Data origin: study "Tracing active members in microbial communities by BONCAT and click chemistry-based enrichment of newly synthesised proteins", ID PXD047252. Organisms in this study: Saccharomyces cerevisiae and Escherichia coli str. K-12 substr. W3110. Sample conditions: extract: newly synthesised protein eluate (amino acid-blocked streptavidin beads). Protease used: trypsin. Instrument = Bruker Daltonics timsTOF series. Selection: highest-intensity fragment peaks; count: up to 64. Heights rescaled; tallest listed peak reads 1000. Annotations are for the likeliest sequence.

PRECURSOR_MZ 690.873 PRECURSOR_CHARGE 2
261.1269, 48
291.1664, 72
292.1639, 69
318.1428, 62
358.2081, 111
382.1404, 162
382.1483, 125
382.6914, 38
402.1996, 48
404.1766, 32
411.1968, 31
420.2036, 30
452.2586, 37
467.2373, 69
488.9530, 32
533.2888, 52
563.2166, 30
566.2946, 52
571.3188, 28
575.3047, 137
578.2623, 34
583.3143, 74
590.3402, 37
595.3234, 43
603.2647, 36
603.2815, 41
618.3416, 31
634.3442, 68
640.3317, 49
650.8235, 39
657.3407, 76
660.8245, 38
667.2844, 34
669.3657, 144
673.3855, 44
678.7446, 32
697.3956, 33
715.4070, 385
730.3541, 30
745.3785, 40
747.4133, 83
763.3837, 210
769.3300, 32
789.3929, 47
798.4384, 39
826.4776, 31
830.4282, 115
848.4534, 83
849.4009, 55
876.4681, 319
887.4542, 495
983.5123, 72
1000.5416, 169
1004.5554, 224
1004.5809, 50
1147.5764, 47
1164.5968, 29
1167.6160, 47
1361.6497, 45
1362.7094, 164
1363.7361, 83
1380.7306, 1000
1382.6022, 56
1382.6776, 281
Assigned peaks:
y3: 291.1664
y4: 420.2036
y5: 533.2888
y6: 634.3442
y7: 763.3837
y8: 876.4681
y9: 1004.5554
y10: 1167.6160
b6: 747.4133
b7: 848.4534
b10: 1147.5764
y4-H2O: 402.1996
y7-H2O: 745.3785
y10-H2O(2+): 575.3047
b7-H2O: 830.4282
prec: 1380.7306
Ranking:
1. [Carbamyl]-GIYKLETIEGSK (80%)